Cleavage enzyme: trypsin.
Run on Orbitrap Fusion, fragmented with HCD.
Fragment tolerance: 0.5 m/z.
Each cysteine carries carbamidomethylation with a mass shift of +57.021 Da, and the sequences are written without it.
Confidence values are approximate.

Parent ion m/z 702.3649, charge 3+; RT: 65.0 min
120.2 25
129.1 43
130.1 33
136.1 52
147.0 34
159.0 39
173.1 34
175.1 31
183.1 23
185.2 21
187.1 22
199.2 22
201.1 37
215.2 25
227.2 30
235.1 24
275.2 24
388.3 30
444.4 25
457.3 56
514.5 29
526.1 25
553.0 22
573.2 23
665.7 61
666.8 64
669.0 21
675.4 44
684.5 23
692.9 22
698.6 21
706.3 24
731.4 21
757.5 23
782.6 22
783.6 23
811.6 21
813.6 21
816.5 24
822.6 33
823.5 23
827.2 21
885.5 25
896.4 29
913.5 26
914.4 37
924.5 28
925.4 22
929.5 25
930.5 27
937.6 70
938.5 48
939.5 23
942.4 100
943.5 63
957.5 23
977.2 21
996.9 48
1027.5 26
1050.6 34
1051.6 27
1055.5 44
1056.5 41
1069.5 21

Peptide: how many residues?
A total of 19 residues.

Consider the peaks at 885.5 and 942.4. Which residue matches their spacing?
A difference of 56.9 is observed; it matches glycine (G), residue mass 57.0.

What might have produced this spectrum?
ISDSHEDTGILDFSSLLKK
Match probability: 99%
Competing matches: none close

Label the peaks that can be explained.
{"F immonium": 120.2, "y1-H2O+": 129.1, "y1+": 147.0, "a2+": 173.1, "b2-H2O+": 183.1, "b2+": 201.1, "y2+": 275.2, "y3+": 388.3, "y9++": 526.1, "y6+": 675.4, "y14++": 783.6, "y7+": 822.6, "y7+ isotope": 823.5, "b8+": 885.5, "y8+": 937.6, "y8+ isotope": 938.5, "b9+": 942.4, "b9+ isotope": 943.5, "y18++": 996.9, "y9+": 1050.6, "y9+ isotope": 1051.6, "b10+": 1055.5}

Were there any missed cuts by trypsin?
The count is 1, after K18.